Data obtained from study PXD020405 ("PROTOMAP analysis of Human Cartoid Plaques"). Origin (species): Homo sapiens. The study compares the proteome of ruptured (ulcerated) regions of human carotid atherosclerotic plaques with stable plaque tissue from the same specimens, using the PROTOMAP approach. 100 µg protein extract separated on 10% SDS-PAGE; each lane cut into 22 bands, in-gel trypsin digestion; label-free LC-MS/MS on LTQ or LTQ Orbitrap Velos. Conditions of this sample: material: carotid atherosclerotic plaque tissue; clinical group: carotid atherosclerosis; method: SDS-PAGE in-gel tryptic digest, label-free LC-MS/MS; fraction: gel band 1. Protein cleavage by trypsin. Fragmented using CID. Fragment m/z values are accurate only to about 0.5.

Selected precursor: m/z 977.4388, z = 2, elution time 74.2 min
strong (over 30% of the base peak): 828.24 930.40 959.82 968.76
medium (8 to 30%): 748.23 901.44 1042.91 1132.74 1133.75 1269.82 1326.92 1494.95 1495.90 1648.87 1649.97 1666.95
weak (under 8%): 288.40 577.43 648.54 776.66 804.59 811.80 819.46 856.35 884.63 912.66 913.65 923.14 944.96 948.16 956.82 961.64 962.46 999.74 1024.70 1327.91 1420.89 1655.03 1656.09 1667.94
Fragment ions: 288.40 (y2) | 577.43 (y5) | 648.54 (y6) | 748.23 (y14²⁺) | 776.66 (b14²⁺) | 804.59 (b7-H2O) | 811.80 (y7) | 828.24 (y15²⁺) | 884.63 (y16²⁺) | 912.66 (y8) | 968.76 (parent-H2O²⁺) | 1024.70 (b9-H2O) | 1132.74 (y10) | 1133.75 (y10 13C) | 1269.82 (y11) | 1326.92 (y12) | 1327.91 (y12 13C) | 1494.95 (y14) | 1495.90 (y14 13C) | 1648.87 (b15-H2O) | 1649.97 (b15-H2O 13C) | 1655.03 (y15) | 1656.09 (y15 13C) | 1666.95 (b15) | 1667.94 (b15 13C)
Best hit: E[Carbamidomethyl]IC[Carbamidomethyl]PAGHGYTYASSDIR - about even, 50%; else [Carbamidomethyl]-EIC[Carbamidomethyl]PAGHGYTYASSDIR - about even, 40%